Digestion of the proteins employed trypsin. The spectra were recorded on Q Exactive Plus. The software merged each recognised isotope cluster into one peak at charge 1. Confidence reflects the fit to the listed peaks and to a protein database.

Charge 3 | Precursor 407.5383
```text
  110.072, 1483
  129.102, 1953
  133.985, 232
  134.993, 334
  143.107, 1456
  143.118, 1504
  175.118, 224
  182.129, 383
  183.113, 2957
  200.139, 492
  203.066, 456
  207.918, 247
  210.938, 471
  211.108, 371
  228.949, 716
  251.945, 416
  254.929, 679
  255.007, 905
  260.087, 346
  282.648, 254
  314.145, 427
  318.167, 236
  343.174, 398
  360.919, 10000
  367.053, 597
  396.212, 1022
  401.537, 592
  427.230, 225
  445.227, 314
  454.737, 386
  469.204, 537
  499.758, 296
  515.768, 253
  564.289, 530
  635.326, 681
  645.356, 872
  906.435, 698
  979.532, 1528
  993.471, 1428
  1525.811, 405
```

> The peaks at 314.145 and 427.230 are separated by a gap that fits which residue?
The difference is 113.085, which corresponds to leucine or isoleucine (L/I), residue mass 113.084.

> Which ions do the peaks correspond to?
110.072: immonium H, 200.139: a2, 211.108: b2-NH3, 260.087: internal SDG, 282.648: y5++, 314.145: y3, 318.167: y6++, 396.212: y8++, 401.537: precursor-H2O+++, 427.230: y4, 445.227: b9-H2O++, 469.204: b5-H2O, 564.289: y5, 635.326: y6, 906.435: y9, 993.471: y10

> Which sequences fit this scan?
QVSDGVAHIHAS (confidence 99%)

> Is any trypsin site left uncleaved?
It has none.

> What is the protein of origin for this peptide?
Small ribosomal subunit protein uS11 (rpsK, P0A7S1), residues 15 to 26.

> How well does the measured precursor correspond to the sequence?
Referenced to the computed m/z of 407.5388, the error is -1.2 ppm.